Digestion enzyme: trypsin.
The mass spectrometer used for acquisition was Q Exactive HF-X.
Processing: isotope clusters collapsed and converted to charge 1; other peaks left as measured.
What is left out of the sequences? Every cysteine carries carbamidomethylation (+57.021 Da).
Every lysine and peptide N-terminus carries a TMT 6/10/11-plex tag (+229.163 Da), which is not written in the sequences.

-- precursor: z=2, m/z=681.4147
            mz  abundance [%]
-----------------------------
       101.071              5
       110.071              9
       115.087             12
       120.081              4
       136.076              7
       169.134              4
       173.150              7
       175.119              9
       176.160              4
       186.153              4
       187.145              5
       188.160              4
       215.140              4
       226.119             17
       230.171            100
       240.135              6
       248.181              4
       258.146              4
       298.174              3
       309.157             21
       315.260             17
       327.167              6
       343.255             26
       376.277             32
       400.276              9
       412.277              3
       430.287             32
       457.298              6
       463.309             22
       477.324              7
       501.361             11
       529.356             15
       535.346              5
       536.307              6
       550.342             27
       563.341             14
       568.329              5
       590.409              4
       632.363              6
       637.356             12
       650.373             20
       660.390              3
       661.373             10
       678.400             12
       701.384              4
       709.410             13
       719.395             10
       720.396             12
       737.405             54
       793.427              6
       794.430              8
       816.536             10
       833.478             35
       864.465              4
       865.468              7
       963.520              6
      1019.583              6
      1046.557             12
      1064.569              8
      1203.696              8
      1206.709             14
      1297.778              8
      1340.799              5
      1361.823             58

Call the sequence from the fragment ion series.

The precursor sits at m/z 681.4147 with charge 2+, so the neutral mass is 1360.815 Da.

Starting from water plus a proton (19.018), the y series reads from the C-terminus:
y1 376.277: +357.259 = K(+229.16)
y2 536.307: +160.030 = C(+57.02)
y3 637.356: +101.049 = T
y5 833.478: +196.122 = a gap that may be P + V (this step gives no order)
y7 1019.583: +186.105 = a gap that may be S + V (this step gives no order)
Last y ion to MH+: 342.24 = L/I with the terminal +229.16

b series (read from the N-terminus; start 1.007, a proton):
b1 343.255: +342.248 = L/I with the terminal +229.16
b2 430.287: +87.032 = S
b3 529.356: +99.069 = V

Combined: LSV[gap 196.122]TCK. These steps give only the mass of each gap. L stands for leucine or isoleucine, which have the same mass.

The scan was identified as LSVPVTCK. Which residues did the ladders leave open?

196.122 = PV (calculated 196.121)
Calculated mass 1360.815 Da; observed 1360.815 Da.

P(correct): 0.99
Annotation: [(230.171, "cleaved tag"), (1361.823, "precursor+"), (833.478, "y5+"), (430.287, "b2+"), (376.277, "y1+"), (343.255, "b1+"), (315.260, "a1+"), (529.356, "b3+"), (637.356, "y3+"), (501.361, "a3+"), (719.395, "y4-NH3+"), (1019.583, "y7+"), (536.307, "y2+"), (412.277, "b2-H2O+")]